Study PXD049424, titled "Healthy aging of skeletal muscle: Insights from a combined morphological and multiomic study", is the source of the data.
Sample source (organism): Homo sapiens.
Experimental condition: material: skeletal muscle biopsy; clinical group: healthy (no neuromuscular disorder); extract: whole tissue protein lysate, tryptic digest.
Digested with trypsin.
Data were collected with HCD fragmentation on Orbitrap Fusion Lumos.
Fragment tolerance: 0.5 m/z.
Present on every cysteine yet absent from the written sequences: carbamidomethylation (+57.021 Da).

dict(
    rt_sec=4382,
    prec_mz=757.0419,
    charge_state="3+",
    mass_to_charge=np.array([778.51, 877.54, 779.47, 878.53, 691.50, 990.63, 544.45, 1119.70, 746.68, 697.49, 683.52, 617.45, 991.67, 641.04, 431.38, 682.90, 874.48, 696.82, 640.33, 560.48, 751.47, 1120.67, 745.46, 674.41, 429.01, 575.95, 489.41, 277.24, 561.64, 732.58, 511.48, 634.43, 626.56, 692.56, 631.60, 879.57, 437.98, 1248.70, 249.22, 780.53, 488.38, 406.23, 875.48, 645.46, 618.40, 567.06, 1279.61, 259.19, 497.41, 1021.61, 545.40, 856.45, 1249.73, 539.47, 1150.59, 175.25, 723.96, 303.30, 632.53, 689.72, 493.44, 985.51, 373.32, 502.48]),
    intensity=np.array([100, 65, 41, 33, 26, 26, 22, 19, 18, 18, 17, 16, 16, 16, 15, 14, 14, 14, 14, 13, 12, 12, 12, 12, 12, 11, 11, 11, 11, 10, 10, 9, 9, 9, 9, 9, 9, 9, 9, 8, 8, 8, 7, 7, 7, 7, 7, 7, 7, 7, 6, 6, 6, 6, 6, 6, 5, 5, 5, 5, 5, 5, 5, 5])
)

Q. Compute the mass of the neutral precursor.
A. 2268.104 Da [(m/z − 1.00728) × 3].

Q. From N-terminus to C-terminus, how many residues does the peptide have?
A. It contains 18 residues.

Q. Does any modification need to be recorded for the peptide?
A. No modification to report.

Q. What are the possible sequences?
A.
1. SERDEKEFEELVSFIQQR (confidence 0.99)

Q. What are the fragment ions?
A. {"778.51": "y6+", "877.54": "y7+", "779.47": "y6+ iso1", "878.53": "y7+ iso1", "691.50": "y5+", "990.63": "y8+", "544.45": "y4+", "1119.70": "y9+", "746.68": "b12++", "617.45": "b5+", "991.67": "y8+ iso1", "431.38": "y3+", "874.48": "b7+", "696.82": "b11++", "640.33": "b10++", "560.48": "y9++", "751.47": "precursor-H2O+++", "1120.67": "y9+ iso1", "745.46": "b6+", "674.41": "y5-NH3+", "575.95": "b9++", "511.48": "b8++", "692.56": "y5+ iso1", "631.60": "b10-H2O++", "437.98": "b7++", "1248.70": "y10+", "488.38": "b4+", "875.48": "b7+ iso1", "618.40": "b5+ iso1", "567.06": "b9-H2O++", "1279.61": "b10+", "1021.61": "b8+", "545.40": "y4+ iso1", "856.45": "b7-H2O+", "1249.73": "y10+ iso1", "1150.59": "b9+", "175.25": "y1+", "303.30": "y2+", "373.32": "b3+"}

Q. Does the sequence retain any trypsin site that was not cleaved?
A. The sequence shows 2: after R3 and K6.